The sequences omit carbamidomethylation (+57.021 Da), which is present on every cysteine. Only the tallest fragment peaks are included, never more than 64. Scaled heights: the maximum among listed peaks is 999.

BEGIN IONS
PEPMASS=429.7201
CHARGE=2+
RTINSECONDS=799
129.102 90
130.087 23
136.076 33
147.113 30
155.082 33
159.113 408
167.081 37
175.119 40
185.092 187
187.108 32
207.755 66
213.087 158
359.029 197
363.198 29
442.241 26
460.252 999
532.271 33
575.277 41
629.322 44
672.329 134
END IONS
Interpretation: SVPDPSTR 0.99
Modified residues: none | Elemental formula: C35H59N11O14 | Monoisotopic mass: 857.4243 Da | Precursor mass error: +1.6 ppm | Explained intensity: 79% | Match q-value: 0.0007 | Source protein: Voltage-gated monoatomic cation channel TMEM109 (TMEM109, Q9BVC6) | Taxon: Homo sapiens | Order not shown by the fragments: S1-V2, S6-T7
Labelled peaks: 159.113 a(2), 167.081 PS-18 internal, 175.119 y(1), 185.092 PS internal, 187.108 b(2), 213.087 PD internal, 363.198 y(3), 442.241 y(4)-18, 460.252 y(4), 575.277 y(5), 672.329 y(6)

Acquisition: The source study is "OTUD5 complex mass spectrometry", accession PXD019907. Organism(s): Homo sapiens. Sample details: strain: Hep3B; material: nuclear extract; genotype: stable Flag-OTUD5 overexpression; treatment: bait: Flag-OTUD5; medium: DMEM with 10% FBS; extract: anti-Flag M2 immunoprecipitation. For digestion, trypsin was used. Run on Q Exactive HF, fragmented with HCD.